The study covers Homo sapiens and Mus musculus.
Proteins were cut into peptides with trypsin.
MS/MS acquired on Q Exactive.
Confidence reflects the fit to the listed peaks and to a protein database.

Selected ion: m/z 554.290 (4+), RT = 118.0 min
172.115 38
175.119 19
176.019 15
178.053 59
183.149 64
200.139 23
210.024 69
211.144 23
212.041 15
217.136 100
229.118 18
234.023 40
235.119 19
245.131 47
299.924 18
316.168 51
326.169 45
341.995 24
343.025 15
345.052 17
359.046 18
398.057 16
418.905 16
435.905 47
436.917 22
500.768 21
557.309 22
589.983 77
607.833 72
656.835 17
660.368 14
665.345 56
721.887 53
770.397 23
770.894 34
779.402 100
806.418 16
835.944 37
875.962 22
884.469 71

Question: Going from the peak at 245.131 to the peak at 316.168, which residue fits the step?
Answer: The gap is 71.037, which matches alanine (A), residue mass 71.037.

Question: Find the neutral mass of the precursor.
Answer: The value is 2213.131 Da, the product of (m/z − 1.00728) and 4.

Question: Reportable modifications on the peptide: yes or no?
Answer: No, none to report.

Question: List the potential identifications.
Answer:
1) MLAMPIDLDTLSPEERRAR, probability 0.99

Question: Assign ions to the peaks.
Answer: y1 (175.12), y8(2+) (500.77), y9(2+) (557.31), y10(2+) (607.83), y11(2+) (665.35), y12(2+) (721.89), y13(2+) (779.40), y14(2+) (835.94), y15(2+) (884.47), y15(3+) (589.98), b2 (245.13), b3 (316.17), y11-NH3(2+) (656.84), y13-H2O(2+) (770.40), y13-NH3(2+) (770.89), y15-NH3(2+) (875.96), a2 (217.14), PI-CO internal (183.15), PI internal (211.14), ID internal (229.12), PID internal (326.17)